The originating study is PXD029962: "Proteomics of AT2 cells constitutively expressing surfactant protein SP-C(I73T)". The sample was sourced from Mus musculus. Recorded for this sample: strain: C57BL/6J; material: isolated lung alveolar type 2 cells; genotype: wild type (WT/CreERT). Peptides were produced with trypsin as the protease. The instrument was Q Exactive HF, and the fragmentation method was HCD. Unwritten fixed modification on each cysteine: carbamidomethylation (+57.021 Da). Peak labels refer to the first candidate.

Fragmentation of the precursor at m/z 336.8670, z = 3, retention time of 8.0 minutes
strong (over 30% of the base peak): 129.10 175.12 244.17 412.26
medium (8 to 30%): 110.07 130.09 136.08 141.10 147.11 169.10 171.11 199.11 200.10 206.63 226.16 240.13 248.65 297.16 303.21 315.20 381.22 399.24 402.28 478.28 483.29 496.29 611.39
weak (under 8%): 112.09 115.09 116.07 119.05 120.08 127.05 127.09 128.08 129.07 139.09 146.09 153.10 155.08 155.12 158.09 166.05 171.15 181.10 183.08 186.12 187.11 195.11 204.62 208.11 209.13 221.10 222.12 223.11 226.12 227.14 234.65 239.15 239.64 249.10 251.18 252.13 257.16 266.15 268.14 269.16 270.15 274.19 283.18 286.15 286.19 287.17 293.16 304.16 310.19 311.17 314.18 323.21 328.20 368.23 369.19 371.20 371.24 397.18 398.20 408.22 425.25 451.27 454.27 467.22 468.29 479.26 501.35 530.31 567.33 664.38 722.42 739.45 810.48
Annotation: 147.11: y_1 +K | 244.17: y_2 +P | 315.20: y_3 +A | 412.26: y_4 +P | 206.63: y_4 2+ | 483.29: y_5 +A | 611.39: y_6 +K | 739.45: y_7 +Q | 810.48: y_8 +A | 454.27: y_9 2+ +P | 199.11: b_2 +TP | 270.15: b_3 +A | 398.20: b_4 +Q | 129.10: y_1-H2O | 130.09: y_1-NH3 | 226.16: y_2-H2O | 227.14: y_2-NH3 | 722.42: y_7-NH3 | 181.10: b_2-H2O | 252.13: b_3-H2O | 171.11: a_2 | 240.13: internal APA | 266.15: internal PAP | 297.16: internal PAQ | 328.20: internal AQK | 368.23: internal KAPA | 399.24: internal AQKA | 425.25: internal PAQK | 496.29: internal PAQKA
Interpretation: TPAQKAPAPK [99%]
Modified residues: none
Molecular formula: C45H77N13O13
Theoretical neutral mass: 1007.5764 Da
Mass error: +2.8 ppm
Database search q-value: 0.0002